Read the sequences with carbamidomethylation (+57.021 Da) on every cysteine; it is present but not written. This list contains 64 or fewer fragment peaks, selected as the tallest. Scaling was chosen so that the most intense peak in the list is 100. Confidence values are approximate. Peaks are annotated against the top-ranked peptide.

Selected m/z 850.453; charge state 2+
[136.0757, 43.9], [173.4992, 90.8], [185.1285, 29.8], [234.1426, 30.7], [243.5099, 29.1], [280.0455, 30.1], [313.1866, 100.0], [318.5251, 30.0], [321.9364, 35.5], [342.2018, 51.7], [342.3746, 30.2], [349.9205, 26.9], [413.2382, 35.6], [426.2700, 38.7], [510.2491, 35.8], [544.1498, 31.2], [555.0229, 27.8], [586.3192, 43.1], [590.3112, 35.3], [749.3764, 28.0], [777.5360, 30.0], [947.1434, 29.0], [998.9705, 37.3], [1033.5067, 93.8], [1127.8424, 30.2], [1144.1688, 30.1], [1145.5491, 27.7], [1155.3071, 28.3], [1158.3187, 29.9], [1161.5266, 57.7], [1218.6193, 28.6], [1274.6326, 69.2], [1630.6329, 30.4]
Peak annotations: 590.3112: y(5), 1033.5067: y(8), 1274.6326: y(10), 185.1285: b(2), 313.1866: b(3), 426.2700: b(4), 749.3764: y(12)-H2O^2
Putative peptide: IAQLLQWEQSEQVK
Probability correct: 0.90
PTMs: none
Matched intensity: 30%
Cleavages seen: 5 of 13
Order not shown by the fragments: I1-A2, L5-Q6, W7-Q9, S10-K14

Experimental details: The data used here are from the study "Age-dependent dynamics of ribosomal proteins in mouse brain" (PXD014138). Sample organism: Mus musculus. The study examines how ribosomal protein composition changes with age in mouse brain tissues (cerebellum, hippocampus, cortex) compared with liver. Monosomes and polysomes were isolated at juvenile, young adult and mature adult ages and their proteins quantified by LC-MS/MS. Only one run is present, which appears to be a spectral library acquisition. Ribosome-enriched fractions briefly run into 1D SDS gel, reduced (DTT), alkylated (iodoacetamide), in-gel trypsin digested; nano-LC on 500 mm x 75 µm C18 column (Ultimate 3000) with Orbitrap Fusion, DDA and DIA acquisition. Sample details: strain: CD-1 IGS. Proteins were digested with trypsin. Data were collected on Orbitrap Fusion.